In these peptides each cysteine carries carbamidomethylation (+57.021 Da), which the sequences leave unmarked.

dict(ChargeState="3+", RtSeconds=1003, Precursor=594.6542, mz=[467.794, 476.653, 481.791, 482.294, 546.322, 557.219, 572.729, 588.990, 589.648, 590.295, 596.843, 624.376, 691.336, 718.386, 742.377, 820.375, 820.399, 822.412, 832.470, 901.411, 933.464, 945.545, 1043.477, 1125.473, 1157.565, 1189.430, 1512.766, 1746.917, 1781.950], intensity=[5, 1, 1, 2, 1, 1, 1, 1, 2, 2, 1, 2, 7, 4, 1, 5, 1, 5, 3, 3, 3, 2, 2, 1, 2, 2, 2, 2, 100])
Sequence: IRPEKPQIETGADATR
Conf.: 90%
Other candidates: nothing close
Mods: none
Elemental formula: C75H128N24O26
Monoisotopic mass: 1780.9432 Da
Intensity explained: 81%
Source protein: DNA-directed RNA polymerase subunit alpha (rpoA, B8H4F8)
Position in protein: 10-25
Protein's organism: Caulobacter vibrioides
Stretches of unproven order: I1-R2, P3-K5, P6-Q7, G11-D13, A14-R16
Assignments: 481.791 [b(8) 2+], 546.322 [b(9) 2+], 588.990 [precursor-NH3 3+], 590.295 [y(6)], 596.843 [b(10) 2+], 624.376 [b(5)], 691.336 [y(7)], 718.386 [b(13) 2+], 820.375 [y(8)], 832.470 [b(7)-NH3], 933.464 [y(9)], 945.545 [b(8)-NH3], 1512.766 [y(14)], 1781.950 [precursor]

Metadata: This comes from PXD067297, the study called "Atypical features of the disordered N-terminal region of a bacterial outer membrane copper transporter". Origin (species): Caulobacter vibrioides NA1000. Recorded for this sample: strain: NA1000; medium: PYE. Enzyme used for proteolysis: trypsin. Spectrometer: timsTOF Pro.